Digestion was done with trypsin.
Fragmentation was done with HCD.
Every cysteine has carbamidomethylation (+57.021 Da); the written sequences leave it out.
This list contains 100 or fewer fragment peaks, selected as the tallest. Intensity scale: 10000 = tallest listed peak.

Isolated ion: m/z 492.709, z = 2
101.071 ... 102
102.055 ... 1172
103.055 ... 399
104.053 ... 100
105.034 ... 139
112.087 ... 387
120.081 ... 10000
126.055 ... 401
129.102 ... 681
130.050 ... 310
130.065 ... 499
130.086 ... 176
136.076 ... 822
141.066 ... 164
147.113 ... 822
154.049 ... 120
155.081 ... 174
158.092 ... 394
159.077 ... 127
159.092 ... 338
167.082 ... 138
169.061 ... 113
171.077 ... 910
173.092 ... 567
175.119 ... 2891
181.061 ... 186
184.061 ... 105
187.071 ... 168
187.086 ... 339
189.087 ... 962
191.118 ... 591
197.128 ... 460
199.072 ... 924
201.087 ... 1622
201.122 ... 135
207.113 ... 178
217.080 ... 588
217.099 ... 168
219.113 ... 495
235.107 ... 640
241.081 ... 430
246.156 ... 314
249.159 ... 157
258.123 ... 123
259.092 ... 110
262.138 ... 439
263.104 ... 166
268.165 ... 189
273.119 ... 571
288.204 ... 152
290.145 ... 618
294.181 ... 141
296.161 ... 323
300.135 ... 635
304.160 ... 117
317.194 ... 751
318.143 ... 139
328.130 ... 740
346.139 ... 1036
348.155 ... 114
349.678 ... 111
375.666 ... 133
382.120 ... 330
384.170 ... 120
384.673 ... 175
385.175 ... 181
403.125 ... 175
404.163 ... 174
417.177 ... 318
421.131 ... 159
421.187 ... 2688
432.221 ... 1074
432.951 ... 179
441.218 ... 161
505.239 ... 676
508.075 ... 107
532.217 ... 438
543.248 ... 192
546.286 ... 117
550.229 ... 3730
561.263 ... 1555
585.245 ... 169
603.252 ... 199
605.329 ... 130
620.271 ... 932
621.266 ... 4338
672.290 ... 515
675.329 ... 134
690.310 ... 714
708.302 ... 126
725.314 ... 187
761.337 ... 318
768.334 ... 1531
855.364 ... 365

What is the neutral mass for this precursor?
The calculation (m/z − 1.00728) × 2 returns 983.403 Da.

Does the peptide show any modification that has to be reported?
Yes, the peptide is modified: deamidation on N7.

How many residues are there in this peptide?
Peptide length = 8 residues.

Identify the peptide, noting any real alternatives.
ESFAEMN(+0.98)R - secure

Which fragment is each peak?
102.06 a1
104.05 imm(M)
112.09 imm(R-NH3)
120.08 imm(F)
158.09 y1-NH3
173.09 AE-CO internal
175.12 y1
189.09 a2
191.12 FA-CO internal
199.07 b2-H2O
201.09 AE internal
207.11 SF-CO internal
217.08 b2
217.10 SF-H2O internal
219.11 FA internal
235.11 SF internal
273.12 y2-NH3
290.15 y2
346.14 b3-H2O
348.16 FAE internal
375.67 y6-H2O^2+
384.67 y6^2+
404.16 y3-NH3
417.18 b4-H2O
421.19 y3
532.22 y4-H2O
550.23 y4
603.25 y5-H2O
621.27 y5
768.33 y6
855.36 y7